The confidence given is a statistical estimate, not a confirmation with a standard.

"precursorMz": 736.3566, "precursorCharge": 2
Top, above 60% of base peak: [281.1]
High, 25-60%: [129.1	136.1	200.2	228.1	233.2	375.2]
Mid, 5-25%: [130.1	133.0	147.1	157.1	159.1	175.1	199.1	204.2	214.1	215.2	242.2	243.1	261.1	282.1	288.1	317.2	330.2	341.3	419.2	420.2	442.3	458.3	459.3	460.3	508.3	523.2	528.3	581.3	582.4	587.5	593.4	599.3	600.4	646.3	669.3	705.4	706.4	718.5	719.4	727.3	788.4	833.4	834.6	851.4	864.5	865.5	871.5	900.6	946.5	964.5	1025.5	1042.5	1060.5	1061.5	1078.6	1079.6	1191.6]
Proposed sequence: GTTGTQASFLNLFD (confidence 85%); none of these (confidence 15%)
Monoisotopic mass: 1470.6991 Da
Error: -0.3 ppm
Bonds covered: 6 of 13
Source protein: Adenylosuccinate lyase (Ccel_0723, B8I7U5)
Precursor neutral mass: 1470.699 Da
Peptide ends: one end was not made by the enzyme
Order taken from the database: G1-T2, T3-G4, T5-F9, F13-D14
Fragment ions:
  159.1 b2
  242.2 b3-H2O
  281.1 y2
  317.2 b4
  508.3 y4
  528.3 b6-H2O
  599.3 b7-H2O
  727.3 precursor-H2O^2
  833.4 b9-H2O
  851.4 b9
  946.5 b10-H2O
  964.5 b10
  1060.5 b11-H2O
  1078.6 b11
  1079.6 b11 M+1
  1191.6 b12

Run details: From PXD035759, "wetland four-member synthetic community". Recorded for this sample: organism: Ruminiclostridium cellulolyticum + Desulfovibrio vulgaris + Methanospirillum hungatei + Methanosaeta concilii; strain: H10 + Hildenborough + JF-1 + GP6; material: cells (quad-culture cell pellet); medium: modified VM medium with 10 g/L cellulose. The peptides come from proteins digested with trypsin. Recorded with HCD fragmentation (instrument: LTQ Orbitrap Elite). MS2 resolution: low (0.5 m/z tolerance).